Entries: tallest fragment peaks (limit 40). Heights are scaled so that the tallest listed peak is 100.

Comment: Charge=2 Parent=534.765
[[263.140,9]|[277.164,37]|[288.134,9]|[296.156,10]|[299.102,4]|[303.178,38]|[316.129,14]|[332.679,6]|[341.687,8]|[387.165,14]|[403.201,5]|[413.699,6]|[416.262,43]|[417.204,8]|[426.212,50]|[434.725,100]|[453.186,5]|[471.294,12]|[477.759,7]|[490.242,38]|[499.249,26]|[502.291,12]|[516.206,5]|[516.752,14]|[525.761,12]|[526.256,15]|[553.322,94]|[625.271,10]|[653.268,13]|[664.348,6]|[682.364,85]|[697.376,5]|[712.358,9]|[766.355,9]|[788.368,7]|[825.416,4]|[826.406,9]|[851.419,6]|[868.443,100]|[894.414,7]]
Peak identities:
ion	m/z
y2 +QR	303.18
y3 +I	416.26
y4 +H	553.32
y4²⁺	277.16
y5 +E	682.36
y5²⁺	341.69
y6 +W	868.44
y6²⁺	434.73
y7²⁺ +E	499.25
b3 +AEW	387.17
b4 +E	516.21
b5 +H	653.27
b6 +I	766.36
b7 +Q	894.41
y5-H2O	664.35
y5-H2O²⁺	332.68
y6-NH3	851.42
y6-NH3²⁺	426.21
y7-H2O²⁺	490.24
a5	625.27
precursor-H2O²⁺	525.76
precursor-NH3²⁺	526.26
internal EW-CO	288.13
internal EW	316.13
internal WEH	453.19
Peptide: AEWEHIQR
Estimated confidence: 99%
Molecular formula: C47H69N15O14; Protein match: DNA-binding response regulator, Fis family (MXAN_6224, Q1CZ18)

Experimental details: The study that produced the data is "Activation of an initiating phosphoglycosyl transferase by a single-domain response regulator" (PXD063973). organism=Myxococcus xanthus DK 1622. The sample: strain: DK1622 background; material: cells. Digestion: trypsin. Instrument and fragmentation method: Orbitrap Exploris 480, HCD.